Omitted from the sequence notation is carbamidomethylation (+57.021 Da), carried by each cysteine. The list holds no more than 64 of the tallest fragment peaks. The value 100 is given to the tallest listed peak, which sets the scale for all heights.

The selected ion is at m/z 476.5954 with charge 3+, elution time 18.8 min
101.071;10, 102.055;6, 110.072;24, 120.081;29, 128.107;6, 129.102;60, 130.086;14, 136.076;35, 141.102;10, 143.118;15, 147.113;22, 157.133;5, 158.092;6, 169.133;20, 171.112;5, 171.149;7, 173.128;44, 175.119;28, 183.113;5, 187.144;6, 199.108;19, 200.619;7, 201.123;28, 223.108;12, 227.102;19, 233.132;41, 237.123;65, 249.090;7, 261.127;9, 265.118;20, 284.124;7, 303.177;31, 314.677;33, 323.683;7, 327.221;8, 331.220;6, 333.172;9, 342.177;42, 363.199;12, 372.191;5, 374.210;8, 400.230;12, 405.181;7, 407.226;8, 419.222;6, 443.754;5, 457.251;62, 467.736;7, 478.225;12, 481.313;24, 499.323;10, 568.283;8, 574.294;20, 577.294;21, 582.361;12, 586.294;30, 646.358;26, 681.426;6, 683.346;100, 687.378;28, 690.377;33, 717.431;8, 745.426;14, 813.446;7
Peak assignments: 175.119 = y(1) +R | 303.177 = y(3) +AG | 400.230 = y(4) +P | 200.619 = y(4)^2 | 457.251 = y(5) +G | 586.294 = y(6) +E | 683.346 = y(7) +P | 342.177 = y(7)^2 | 499.323 = b(5) | 646.358 = b(6) +M(ox) | 323.683 = b(6)^2 | 745.426 = b(7) +V | 158.092 = y(1)-17 | 568.283 = y(6)-18 | 333.172 = y(7)-18^2 | 141.102 = b(3)-18^2 | 481.313 = b(5)-18 | 582.361 = b(6)-64 | 314.677 = b(6)-18^2 | 681.426 = b(7)-64 | 717.431 = a(7) | 284.124 = PEG internal | 405.181 = GVTM(ox) internal | 102.055 = imm E
ID: KIGVTM(ox)VPEGPAGR - confident
Calculated monoisotopic mass: 1426.7602 Da
Precursor mass error: +2.9 ppm
Share of listed intensity explained: 41%
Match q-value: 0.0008
Taxon: Acetivibrio thermocellus

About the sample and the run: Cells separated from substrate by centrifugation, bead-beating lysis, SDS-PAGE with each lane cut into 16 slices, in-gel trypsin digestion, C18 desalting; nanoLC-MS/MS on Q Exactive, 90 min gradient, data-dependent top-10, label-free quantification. The sample: organism: SEM1b microbial consortium (Ruminiclostridium thermocellum, Coprothermobacter proteolyticus, Methanothermobacter thermautotrophicus and others); material: cells from culture; medium: spruce cellulose medium; time: 23 h. Digested with trypsin. The spectra come from Q Exactive, and fragmentation was by HCD.